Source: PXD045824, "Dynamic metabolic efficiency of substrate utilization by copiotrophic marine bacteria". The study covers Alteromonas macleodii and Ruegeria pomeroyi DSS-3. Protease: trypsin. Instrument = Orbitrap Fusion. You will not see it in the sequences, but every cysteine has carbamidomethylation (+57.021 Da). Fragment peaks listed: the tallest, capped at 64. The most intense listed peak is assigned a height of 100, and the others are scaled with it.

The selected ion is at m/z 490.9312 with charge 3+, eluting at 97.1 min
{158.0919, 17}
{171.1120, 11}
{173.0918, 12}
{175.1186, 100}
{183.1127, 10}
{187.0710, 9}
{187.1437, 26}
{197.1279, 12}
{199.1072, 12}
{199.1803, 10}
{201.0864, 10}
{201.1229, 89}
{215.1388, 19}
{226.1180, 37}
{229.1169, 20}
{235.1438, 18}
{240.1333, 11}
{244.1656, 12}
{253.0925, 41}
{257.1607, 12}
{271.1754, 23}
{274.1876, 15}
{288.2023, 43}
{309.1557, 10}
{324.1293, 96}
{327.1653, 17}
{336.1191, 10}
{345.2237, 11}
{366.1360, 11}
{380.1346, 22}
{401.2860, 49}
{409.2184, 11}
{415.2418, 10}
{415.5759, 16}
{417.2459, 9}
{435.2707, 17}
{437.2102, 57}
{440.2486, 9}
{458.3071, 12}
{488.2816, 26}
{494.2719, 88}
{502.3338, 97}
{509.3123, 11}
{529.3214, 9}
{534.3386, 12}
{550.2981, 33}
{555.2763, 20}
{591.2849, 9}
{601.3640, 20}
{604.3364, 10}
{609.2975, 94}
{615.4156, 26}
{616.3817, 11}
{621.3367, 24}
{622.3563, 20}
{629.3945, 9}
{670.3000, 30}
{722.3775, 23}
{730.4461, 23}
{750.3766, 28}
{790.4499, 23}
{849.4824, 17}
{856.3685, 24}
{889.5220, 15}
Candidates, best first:
* PQTLDDADLTILR [99%]
Modified residues: none | Elemental formula: C63H107N17O23 | Precursor mass error: -0.5 ppm | Matched intensity: 32% | Cleavages seen: 11 of 12 | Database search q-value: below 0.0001 | From protein: Transcriptional regulator, AsnC family (SPO2189, Q5LRE1) | Taxon: Ruegeria pomeroyi | Measured neutral mass: 1469.772 Da | Residues the ladder does not order: P1-Q2
Ions assigned:
m/z 175.1186: y1+
m/z 288.2023: y2+
m/z 401.2860: y3+
m/z 502.3338: y4+
m/z 615.4156: y5+
m/z 730.4461: y6+
m/z 226.1180: b2+
m/z 327.1653: b3+
m/z 440.2486: b4+
m/z 555.2763: b5+
m/z 670.3000: b6+
m/z 856.3685: b8+
m/z 158.0919: y1-NH3+
m/z 271.1754: y2-NH3+
m/z 309.1557: b3-H2O+
Likely interfering peptide: DHAIIAEIDGYVR, 3+, precursor 491.25. Ions: b2+ 253.0925, y2+ 274.1876, b3+ 324.1293, b4+ 437.2102, y4+ 494.2719, b5+ 550.2981, y5+ 609.2975, b6+ 621.3367, y6+ 722.3775, b7+ 750.3766